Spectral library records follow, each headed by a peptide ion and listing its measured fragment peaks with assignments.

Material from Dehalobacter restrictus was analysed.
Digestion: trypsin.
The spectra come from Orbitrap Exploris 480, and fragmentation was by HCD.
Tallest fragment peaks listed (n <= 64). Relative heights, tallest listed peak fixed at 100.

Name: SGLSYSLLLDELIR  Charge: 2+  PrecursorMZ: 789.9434
110.071	14	?
119.049	6	?
120.081	38	?
129.066	5	?
129.102	8	?
130.065	14	?
130.086	7	?
136.076	100	imm. Y
143.118	6	int GL-CO
147.113	9	?
159.092	28	?
166.087	10	?
169.134	6	?
171.113	5	int GL
175.119	17	y1+
183.149	9	?
185.165	5	?
197.128	12	?
200.103	5	?
200.140	7	?
201.124	10	int LS
211.144	6	?
213.124	5	?
215.139	8	int EL-CO
216.098	6	?
223.108	18	int SY-CO
228.135	7	?
240.135	6	b3-H2O+
243.134	8	int EL
251.103	11	int SY
252.109	12	?
258.146	15	b3+
263.103	7	?
288.203	6	y2+
310.213	7	?
320.124	10	?
327.167	16	b4-H2O+
329.150	11	?
345.177	11	b4+
376.188	7	?
379.161	8	?
401.287	9	y3+
445.209	8	?
462.234	6	?
480.247	5	?
509.271	5	?
530.330	26	y4+
645.357	28	y5+
758.441	48	y6+
786.435	9	?
832.495	5	?
865.354	6	?
871.529	60	y7+
888.480	6	?
889.482	6	?
984.605	33	y8+
1053.633	5	y9-H2O+
1071.640	68	y9+
1101.625	8	?
1103.623	5	?
1214.711	9	?
1234.705	33	y10+
1321.739	32	y11+
1571.877	6	?
Estimated probability: 0.99